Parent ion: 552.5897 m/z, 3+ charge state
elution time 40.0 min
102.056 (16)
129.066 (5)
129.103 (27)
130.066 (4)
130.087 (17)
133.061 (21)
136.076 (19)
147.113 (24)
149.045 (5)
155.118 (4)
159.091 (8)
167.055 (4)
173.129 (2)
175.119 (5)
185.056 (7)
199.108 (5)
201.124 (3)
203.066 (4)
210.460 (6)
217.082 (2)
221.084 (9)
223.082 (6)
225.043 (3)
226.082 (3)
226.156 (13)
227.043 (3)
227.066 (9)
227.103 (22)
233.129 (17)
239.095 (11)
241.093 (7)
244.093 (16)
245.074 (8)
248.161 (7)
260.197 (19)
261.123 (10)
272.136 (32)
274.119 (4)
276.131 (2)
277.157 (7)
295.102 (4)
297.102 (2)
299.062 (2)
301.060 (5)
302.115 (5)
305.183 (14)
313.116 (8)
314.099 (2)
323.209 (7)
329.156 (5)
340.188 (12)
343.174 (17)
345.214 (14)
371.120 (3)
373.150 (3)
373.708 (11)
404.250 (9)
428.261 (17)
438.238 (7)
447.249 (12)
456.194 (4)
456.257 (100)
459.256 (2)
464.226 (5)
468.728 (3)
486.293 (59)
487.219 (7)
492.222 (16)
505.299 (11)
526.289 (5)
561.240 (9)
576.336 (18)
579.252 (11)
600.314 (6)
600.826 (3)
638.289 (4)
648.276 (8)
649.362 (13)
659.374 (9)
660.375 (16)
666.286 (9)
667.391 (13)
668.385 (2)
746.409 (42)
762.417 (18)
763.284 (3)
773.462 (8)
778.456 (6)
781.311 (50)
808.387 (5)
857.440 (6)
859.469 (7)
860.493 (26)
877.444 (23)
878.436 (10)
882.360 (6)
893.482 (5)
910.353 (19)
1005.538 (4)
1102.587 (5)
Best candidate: RN[Deamidated]GYSSDEPYPEIK (0.99)
Modifications: deamidation on N2 | Chemical formula: C72H106N18O27 | Theoretical neutral mass: 1654.7475 Da | Precursor mass error: -0.1 ppm | Source protein: Bacterioferritin (CD630_28650, Q183U9) | Location: 11-24 | Precursor neutral mass: 1654.747 Da
Interpreted peaks: 147.113 y(1) | 260.197 y(2) | 486.293 y(4) | 649.362 y(5) | 746.409 y(6) | 373.708 y(6)^2 | 272.136 b(2) | 329.156 b(3) | 492.222 b(4) | 579.252 b(5) | 666.286 b(6) | 781.311 b(7) | 910.353 b(8) | 129.103 y(1)-H2O | 130.087 y(1)-NH3 | 857.440 y(7)-H2O | 561.240 b(5)-H2O | 648.276 b(6)-H2O | 464.226 a(4) | 638.289 a(6) | 882.360 a(8) | 340.188 internal PEI | 487.219 internal EPYP | 102.056 imm(E) | 136.076 imm(Y)

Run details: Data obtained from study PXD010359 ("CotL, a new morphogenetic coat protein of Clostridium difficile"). Sample organism: Clostridioides difficile 630. Digestion of the proteins employed trypsin. For these measurements the instrument was Q Exactive HF and fragmentation was done by HCD.